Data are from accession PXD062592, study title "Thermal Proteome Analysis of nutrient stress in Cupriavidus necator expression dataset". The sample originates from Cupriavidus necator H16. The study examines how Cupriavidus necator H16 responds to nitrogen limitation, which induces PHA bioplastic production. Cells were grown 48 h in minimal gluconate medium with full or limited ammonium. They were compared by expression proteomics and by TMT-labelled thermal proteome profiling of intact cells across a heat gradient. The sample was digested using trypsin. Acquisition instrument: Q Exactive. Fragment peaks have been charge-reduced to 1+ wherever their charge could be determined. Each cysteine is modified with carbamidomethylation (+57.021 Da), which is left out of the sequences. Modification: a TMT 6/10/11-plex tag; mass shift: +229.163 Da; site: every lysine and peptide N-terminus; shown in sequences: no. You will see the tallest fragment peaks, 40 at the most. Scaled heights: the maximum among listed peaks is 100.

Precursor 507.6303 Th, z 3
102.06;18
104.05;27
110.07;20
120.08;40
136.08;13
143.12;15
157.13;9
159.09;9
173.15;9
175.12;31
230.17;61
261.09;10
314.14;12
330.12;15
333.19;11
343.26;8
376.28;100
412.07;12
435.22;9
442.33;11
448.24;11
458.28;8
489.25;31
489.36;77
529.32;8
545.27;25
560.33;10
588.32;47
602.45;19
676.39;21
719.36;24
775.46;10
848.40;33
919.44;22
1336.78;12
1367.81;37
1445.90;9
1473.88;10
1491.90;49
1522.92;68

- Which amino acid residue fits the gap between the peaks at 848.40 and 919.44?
  Between the peaks lies a gap of 71.04, matching alanine (A), for which the residue mass is 71.04.

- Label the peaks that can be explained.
    102.06 imm(E)
  104.05 imm(M)
  230.17 whole tag
  376.28 y1
  489.36 y2
  602.45 y3
  719.36 b4
  848.40 b5
  919.44 b6

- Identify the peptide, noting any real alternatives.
  DQVM[+15.9949]EALLK - 99%

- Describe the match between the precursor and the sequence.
  m/z (calc) = 507.6301; error = +0.3 ppm.